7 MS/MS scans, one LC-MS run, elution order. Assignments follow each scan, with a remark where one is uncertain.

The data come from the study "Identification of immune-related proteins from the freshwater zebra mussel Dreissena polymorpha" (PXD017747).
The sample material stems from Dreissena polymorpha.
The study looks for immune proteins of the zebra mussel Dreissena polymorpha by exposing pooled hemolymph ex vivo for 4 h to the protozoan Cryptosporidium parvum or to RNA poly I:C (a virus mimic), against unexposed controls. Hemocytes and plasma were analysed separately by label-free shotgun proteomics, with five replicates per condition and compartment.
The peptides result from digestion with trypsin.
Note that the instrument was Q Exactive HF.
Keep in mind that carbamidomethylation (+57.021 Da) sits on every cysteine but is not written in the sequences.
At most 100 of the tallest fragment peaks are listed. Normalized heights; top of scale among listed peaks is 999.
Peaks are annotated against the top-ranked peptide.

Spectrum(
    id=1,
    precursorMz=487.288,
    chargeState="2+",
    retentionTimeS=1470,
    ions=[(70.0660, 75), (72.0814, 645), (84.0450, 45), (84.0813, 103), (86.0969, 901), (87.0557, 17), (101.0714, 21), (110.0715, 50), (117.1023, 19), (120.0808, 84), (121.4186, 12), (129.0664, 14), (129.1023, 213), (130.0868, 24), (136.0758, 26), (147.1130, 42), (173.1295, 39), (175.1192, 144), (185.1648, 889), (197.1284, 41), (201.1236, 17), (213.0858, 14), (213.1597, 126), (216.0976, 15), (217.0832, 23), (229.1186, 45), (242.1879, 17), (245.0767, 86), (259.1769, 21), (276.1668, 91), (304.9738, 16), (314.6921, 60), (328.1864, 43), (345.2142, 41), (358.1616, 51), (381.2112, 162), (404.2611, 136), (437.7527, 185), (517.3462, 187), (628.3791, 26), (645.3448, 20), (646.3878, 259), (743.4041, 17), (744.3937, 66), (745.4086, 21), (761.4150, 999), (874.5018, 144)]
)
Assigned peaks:
- 72.08: imm V
- 84.05: imm E-H2O
- 84.08: imm K-NH3
- 86.10: imm L/I
- 129.10: y1-H2O
- 130.09: y1-NH3
- 147.11: y1
- 185.16: a2
- 201.12: y2-NH3
- 213.16: b2
- 217.08: int(DE-CO)
- 229.12: int(ID)
- 245.08: int(DE)
- 259.18: y4++
- 314.69: y5-H2O++
- 328.19: b3
- 358.16: int(IDE)
- 381.21: y6++
- 437.75: y7++
- 517.35: y4
- 628.38: y5-H2O
- 646.39: y5
- 743.40: y6-H2O
- 744.39: y6-NH3
- 761.42: y6
- 874.50: y7
Possible peptides:
  VIDEK[+43.0058]KAK (confidence 0.40)
  VIEDK[+43.0058]KAK (confidence 0.20)
  VIEDKK[+43.0058]AK (confidence 0.15)
  another sequence or form (confidence 0.25)
Measured neutral mass: 972.561 Da

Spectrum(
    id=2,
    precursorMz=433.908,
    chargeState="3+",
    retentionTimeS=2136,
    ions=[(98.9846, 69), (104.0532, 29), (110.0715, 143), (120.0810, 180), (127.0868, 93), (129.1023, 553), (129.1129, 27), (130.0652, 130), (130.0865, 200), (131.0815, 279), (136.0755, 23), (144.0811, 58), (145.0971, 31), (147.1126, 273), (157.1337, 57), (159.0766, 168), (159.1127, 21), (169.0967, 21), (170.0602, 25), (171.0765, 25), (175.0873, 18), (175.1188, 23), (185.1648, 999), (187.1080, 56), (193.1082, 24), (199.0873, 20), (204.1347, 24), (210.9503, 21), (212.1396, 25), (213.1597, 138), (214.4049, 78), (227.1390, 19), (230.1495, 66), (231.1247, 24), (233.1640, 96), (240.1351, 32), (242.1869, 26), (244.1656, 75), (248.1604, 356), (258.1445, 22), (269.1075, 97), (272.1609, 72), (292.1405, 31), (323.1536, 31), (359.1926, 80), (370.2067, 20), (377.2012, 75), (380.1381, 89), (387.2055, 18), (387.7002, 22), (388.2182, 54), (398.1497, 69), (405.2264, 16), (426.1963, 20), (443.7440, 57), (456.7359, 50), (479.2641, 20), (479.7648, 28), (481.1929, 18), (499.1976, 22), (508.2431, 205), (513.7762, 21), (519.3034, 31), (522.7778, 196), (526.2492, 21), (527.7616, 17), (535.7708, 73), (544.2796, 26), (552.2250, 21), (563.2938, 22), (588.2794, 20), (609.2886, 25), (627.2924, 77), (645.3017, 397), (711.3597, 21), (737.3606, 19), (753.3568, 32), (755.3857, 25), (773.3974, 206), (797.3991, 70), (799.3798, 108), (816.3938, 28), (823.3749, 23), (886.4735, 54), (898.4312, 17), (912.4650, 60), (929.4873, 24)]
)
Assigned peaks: none
Possible peptides: unknown
Measured neutral mass: 1298.702 Da

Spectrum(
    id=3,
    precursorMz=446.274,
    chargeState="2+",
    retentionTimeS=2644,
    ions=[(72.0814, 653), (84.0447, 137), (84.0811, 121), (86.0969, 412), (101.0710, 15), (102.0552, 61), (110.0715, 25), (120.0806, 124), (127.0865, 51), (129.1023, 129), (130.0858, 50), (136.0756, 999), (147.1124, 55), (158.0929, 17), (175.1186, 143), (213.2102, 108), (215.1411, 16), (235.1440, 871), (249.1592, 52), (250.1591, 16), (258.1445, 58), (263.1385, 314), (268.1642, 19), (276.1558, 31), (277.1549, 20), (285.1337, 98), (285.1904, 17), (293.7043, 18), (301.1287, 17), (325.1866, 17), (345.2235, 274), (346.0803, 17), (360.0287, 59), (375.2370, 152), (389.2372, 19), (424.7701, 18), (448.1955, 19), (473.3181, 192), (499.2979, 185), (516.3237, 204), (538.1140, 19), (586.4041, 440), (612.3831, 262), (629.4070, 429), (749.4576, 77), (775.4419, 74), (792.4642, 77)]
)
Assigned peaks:
- 72.08: imm V
- 86.10: imm L/I
- 136.08: imm Y
- 158.09: y1-NH3
- 175.12: y1
- 235.14: a2
- 249.16: int(YL-CO)
- 263.14: b2
- 277.15: int(YL)
- 285.19: int(LK[+43.0058])
- 345.22: y3
- 499.30: y4-NH3
- 516.32: y4
- 612.38: y5-NH3
- 629.41: y5
- 775.44: y6-NH3
- 792.46: y6
Possible peptides:
  VYLK[+43.0058]GIR (confidence 0.90)
Calculated monoisotopic mass: 890.5338 Da; Measured neutral mass: 890.533 Da

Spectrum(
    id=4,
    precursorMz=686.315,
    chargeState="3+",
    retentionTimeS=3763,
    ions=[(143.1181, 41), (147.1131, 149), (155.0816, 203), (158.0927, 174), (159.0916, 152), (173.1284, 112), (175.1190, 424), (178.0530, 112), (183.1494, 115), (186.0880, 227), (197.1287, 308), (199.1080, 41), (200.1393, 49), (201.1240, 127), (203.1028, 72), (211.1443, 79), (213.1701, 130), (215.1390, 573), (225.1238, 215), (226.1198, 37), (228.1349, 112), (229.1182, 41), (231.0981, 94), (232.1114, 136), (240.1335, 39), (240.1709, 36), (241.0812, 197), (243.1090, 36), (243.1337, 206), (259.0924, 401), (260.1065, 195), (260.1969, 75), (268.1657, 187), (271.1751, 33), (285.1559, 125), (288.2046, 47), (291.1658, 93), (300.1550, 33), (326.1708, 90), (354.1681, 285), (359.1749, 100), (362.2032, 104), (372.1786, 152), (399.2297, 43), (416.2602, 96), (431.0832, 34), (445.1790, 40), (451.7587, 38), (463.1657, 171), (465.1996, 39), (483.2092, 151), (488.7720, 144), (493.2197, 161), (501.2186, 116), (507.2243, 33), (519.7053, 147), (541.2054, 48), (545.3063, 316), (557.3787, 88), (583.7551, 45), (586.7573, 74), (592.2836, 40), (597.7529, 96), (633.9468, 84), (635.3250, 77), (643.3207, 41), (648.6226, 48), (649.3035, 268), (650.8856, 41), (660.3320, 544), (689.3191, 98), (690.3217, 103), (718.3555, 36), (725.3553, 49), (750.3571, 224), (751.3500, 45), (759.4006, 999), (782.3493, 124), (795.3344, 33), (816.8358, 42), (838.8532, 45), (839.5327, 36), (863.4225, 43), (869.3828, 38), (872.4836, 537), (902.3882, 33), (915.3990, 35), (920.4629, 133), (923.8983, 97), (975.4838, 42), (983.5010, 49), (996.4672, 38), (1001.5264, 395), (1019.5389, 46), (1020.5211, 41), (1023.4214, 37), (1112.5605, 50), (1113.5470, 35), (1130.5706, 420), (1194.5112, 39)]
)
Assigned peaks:
- 158.09: y1-NH3
- 175.12: y1
- 183.15: a2
- 211.14: b2
- 240.17: a3
- 268.17: b3
- 493.22: y4
- 586.76: y11++
- 592.28: y5
- 648.62: y20+++
- 649.30: y6
- 750.36: y7
- 795.33: y16++
- 838.85: y17++
- 915.40: y19-NH3++
- 920.46: y9
- 923.90: y19++
- 1001.53: y10-H2O
- 1019.54: y10
- 1194.51: b13
Possible peptides:
  LPGISSGSADDVGITGVGTCR plus a calcium ion in place of two protons (+37.947 Da), site not determined (confidence 0.90)
From protein: Uncharacterized protein (DPMN_031328, A0A9D4M2D1); Location: 131-151; Measured neutral mass: 2055.923 Da

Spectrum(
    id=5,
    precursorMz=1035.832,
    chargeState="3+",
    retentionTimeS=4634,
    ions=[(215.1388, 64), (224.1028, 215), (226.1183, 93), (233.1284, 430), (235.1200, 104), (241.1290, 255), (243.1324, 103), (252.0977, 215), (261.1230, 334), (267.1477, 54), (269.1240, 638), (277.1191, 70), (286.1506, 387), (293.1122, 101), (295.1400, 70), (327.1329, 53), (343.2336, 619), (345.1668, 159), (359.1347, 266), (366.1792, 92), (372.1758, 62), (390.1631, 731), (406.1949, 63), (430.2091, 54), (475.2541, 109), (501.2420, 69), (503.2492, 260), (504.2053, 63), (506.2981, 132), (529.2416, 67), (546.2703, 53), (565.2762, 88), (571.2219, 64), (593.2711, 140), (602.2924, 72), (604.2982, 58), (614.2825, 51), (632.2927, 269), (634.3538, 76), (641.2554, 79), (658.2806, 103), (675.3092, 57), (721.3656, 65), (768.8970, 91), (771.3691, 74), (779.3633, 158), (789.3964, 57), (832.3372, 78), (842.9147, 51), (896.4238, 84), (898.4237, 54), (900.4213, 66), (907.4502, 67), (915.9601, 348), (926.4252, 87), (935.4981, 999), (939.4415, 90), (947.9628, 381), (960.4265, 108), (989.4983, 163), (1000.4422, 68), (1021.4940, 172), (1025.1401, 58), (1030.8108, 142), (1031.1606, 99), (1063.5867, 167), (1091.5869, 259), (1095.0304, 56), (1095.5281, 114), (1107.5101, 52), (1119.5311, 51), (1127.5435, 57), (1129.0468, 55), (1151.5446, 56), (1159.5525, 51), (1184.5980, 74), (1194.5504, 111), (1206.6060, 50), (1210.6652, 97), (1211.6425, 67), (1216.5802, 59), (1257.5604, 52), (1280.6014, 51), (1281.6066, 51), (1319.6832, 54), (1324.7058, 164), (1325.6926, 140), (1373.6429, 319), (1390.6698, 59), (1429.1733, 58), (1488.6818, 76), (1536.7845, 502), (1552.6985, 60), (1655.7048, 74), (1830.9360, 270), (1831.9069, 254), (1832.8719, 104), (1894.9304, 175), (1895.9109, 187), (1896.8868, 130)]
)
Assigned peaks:
- 269.12: b2-NH3
- 286.15: b2
- 327.13: int(PDN)
- 343.23: y3
- 366.18: b3-NH3
- 372.18: int(EIE)
- 390.16: int(PYE)
- 406.19: int(YEI)
- 430.21: int(PGFGA)
- 503.25: int(PYEI)
- 504.21: int(NPYE)
- 506.30: y4
- 529.24: b4-NH3
- 546.27: b4
- 571.22: int(PNM[+15.9949]PD)
- 593.27: int(PGFGAY)
- 602.29: int(PDNFK)
- 632.29: int(PYEIE)
- 634.35: y6
- 658.28: b5-NH3
- 675.31: b5
- 768.90: y14++
- 771.37: b6-NH3
- 779.36: int(PYEIEF)
- 915.96: y17-CH4SO++
- 935.50: y9
- 939.44: y17-NH3++
- 947.96: y17++
- 989.50: y18-CH4SO++
- 1021.49: y18++
- 1063.59: y10
- 1095.03: y19++
- 1095.53: y19++ 13C
- 1159.55: y20++
- 1194.55: b9-NH3
- 1210.67: y11
- 1324.71: y12
- 1536.78: y14
- 1894.93: y17
Possible peptides:
  K[+43.0058]NPYEIEFFPNM[+15.9949]PDNFKPGFGAYPVK (confidence 0.85)
  another sequence or form (confidence 0.15)
Calculated monoisotopic mass: 3104.4742 Da; From protein: Uncharacterized protein (DPMN_108715, A0A9D4K9F4); Location: 377-402; Measured neutral mass: 3104.474 Da

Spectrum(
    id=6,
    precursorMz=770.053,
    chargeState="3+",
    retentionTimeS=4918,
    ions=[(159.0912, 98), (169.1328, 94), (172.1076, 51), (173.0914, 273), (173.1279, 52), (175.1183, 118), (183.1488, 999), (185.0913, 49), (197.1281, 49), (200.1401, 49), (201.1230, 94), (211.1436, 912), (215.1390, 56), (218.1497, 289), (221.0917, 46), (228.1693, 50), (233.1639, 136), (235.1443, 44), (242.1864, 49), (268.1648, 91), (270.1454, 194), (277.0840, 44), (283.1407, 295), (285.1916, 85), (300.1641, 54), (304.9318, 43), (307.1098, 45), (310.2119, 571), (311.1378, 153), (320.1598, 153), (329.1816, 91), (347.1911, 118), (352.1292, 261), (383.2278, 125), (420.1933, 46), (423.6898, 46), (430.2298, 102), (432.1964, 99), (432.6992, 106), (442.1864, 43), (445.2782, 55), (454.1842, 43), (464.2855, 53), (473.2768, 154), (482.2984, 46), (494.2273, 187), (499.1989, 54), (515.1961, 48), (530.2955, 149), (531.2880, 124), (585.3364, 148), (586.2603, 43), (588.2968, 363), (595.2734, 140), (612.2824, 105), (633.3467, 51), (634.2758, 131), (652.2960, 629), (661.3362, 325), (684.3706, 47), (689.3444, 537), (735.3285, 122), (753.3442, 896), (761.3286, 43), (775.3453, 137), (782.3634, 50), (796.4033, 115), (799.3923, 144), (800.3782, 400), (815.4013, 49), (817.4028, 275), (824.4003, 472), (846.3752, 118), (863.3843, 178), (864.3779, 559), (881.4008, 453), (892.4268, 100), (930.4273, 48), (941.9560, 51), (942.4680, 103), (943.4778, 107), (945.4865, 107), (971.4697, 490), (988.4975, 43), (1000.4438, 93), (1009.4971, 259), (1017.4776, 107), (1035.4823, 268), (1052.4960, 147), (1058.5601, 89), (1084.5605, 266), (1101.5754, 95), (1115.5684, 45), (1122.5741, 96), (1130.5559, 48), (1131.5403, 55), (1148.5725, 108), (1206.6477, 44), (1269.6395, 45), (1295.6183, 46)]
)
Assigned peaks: none
Possible peptides: none found
Measured neutral mass: 2307.137 Da

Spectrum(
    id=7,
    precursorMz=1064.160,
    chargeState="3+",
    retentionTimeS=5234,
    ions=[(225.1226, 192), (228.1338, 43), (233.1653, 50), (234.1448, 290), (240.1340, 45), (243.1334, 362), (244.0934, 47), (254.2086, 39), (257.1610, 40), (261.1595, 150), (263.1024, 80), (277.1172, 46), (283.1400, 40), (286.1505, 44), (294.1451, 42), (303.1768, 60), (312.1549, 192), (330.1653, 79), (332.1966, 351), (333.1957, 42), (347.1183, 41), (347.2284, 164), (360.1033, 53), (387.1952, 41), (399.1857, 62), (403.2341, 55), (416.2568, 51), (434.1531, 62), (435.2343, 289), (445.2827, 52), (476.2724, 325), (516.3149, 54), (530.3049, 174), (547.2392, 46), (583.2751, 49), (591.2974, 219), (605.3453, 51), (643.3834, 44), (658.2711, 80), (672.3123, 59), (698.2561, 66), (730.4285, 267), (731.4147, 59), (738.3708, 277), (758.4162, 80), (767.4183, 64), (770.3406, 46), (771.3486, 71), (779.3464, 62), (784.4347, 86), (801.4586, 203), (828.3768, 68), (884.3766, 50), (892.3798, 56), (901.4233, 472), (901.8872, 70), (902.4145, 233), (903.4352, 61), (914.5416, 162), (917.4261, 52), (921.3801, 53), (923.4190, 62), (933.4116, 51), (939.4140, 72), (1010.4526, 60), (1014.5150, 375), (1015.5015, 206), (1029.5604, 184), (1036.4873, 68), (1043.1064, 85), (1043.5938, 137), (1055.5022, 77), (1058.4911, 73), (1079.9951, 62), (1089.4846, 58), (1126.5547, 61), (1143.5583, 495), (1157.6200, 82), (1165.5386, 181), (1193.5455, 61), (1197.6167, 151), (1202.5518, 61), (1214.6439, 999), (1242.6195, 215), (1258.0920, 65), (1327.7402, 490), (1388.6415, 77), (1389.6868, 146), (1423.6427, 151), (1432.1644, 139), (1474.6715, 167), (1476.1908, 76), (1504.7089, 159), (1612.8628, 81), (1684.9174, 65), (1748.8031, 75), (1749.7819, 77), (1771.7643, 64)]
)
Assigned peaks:
- 225.12: b2-H2O
- 234.14: y2
- 243.13: b2
- 312.15: b3-H2O
- 330.17: b3
- 347.23: y3
- 360.10: int(DED)
- 399.19: b4-H2O
- 476.27: y4
- 591.30: y5
- 672.31: b12++
- 698.26: b7
- 738.37: y6
- 770.34: b14-H2O++
- 779.35: b14++
- 892.38: b16-H2O++
- 901.42: y7
- 921.38: b9-H2O
- 939.41: b9
- 1014.52: y8
- 1058.49: prec-NH3+++
- 1080.00: b19-H2O++
- 1126.55: y18++
- 1143.56: y9
- 1242.62: y10
- 1389.69: y11
- 1474.67: y25++
- 1504.71: y12
- 1748.80: y14
Possible peptides:
  ELSSSGDIQKFEVDEDFVELYFDELSK and a sodium ion in place of a proton (+21.982 Da), position not fixed by the fragments (confidence 0.90)
From protein: Uncharacterized protein (DPMN_108189, A0A9D4QKP6); Location: 758-784; Measured neutral mass: 3189.458 Da